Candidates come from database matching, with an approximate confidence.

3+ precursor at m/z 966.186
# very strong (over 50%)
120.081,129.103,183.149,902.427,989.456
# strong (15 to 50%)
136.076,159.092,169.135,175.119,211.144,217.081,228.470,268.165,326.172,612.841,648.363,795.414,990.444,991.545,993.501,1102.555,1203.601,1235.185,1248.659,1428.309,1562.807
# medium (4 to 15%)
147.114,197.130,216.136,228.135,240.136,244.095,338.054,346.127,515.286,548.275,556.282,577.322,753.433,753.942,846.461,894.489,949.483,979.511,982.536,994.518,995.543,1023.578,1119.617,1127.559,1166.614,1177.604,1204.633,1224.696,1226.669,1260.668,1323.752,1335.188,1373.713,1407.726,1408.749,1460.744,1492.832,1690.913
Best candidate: LIKQIQELEEVLSGLTLSPEQGTNEK
Posterior probability: 90%
PTMs: none
Monoisotopic mass: 2895.5441 Da
Intensity explained: 30%
Organism: Homo sapiens
Neutral mass: 2895.536 Da
Stretches of unproven order: L1-E10, G14-L15, P19-Q21, G22-E25
Marked peaks:
  147.114 y1
  548.275 y5
  902.427 y8
  989.456 y9
  1102.555 y10
  1203.601 y11
  1373.713 y13
  1460.744 y14
  1224.696 b10
  612.841 b10^2
  1323.752 b11
  129.103 y1-H2O
  169.135 b3-H2O^2
  753.433 b13-H2O^2
  753.942 b13-NH3^2

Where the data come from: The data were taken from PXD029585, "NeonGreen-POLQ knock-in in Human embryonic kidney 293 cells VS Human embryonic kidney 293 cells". The analysed material came from Homo sapiens. Experimental condition: strain: HEK-293T; material: nuclear extract; extract: mNeonGreen-Trap immunoprecipitation. Digestion enzyme: trypsin. Instrument used: Orbitrap Exploris 480. Fragmentation used: HCD.